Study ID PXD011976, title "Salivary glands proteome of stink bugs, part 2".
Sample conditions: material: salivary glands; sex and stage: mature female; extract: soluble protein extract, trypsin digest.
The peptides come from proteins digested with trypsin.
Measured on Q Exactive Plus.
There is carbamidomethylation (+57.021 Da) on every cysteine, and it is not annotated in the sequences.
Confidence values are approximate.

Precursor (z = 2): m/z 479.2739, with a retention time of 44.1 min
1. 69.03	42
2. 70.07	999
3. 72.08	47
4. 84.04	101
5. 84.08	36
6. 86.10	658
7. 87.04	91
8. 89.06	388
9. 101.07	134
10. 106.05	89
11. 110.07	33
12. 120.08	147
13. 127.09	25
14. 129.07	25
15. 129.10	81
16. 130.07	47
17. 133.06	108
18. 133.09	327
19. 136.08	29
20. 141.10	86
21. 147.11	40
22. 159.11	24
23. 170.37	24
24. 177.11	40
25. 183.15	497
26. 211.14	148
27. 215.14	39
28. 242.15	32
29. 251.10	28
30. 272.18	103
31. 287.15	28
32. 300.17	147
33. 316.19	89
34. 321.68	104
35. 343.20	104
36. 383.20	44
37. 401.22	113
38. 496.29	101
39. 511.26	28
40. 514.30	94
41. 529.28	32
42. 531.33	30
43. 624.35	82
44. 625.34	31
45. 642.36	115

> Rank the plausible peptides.
IWTIQPIS (fairly confident, 95%)

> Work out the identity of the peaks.
70.07 (imm P), 84.04 (imm Q-NH3), 86.10 (imm L/I), 101.07 (imm Q), 106.05 (y1), 183.15 (internal PI-CO), 211.14 (internal PI), 215.14 (internal TI), 242.15 (internal IQ), 272.18 (a2), 300.17 (b2), 316.19 (y3), 343.20 (internal TIQ), 383.20 (b3-H2O), 401.22 (b3), 496.29 (b4-H2O), 514.30 (b4), 529.28 (internal WTIQ), 624.35 (b5-H2O), 625.34 (b5-NH3), 642.36 (b5)

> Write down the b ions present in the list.
b2, b3, b4 and b5.

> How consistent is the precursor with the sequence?
Computed m/z 479.2738, giving +0.1 ppm error.

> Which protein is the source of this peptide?
Actin-interacting protein 1 (NEZAVI_LOCUS8595, A0A9P0MNC7), residues 595 to 602.

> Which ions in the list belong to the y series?
y1 and y3.